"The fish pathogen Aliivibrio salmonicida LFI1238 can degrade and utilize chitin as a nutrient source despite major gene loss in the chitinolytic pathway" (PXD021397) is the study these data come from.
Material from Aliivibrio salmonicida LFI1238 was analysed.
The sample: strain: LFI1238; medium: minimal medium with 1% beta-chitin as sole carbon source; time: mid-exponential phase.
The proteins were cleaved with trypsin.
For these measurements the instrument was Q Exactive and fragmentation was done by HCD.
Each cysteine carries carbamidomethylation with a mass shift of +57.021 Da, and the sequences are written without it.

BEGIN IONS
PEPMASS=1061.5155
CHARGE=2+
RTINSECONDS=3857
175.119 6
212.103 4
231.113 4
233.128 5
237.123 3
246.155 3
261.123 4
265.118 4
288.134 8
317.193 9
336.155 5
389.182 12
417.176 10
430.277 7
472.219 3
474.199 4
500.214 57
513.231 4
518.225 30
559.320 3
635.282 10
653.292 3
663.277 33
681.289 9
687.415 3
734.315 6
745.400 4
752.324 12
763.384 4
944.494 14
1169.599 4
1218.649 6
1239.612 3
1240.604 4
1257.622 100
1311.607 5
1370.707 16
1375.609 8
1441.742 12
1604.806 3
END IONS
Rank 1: (-17.03)-QTGFTYALPTDAQWEIAAR [very strong, 99%]
PTMs: cyclisation to pyroglutamate on the N-terminus
Molecular formula: C97H140N24O30
Calculated monoisotopic mass: 2121.0167 Da
Error: -0.1 ppm
Share of listed intensity explained: 84%
Source protein: Exported protein (VSAL_II0821, B6ES89)
Location: 506-524
Species: Aliivibrio salmonicida
Peaks accounted for:
175.119,y1
237.123,internal TY-CO
246.155,y2
265.118,internal TY
317.193,y3
336.155,internal TYA
389.182,a4
417.176,b4
430.277,y4
500.214,b5-H2O
513.231,internal PTDAQ
518.225,b5
559.320,y5
653.292,a6
663.277,b6-H2O
681.289,b6
734.315,b7-H2O
745.400,y6
752.324,b7
944.494,y8
1239.612,y11-H2O
1240.604,y11-NH3
1257.622,y11
1370.707,y12
1441.742,y13
1604.806,y14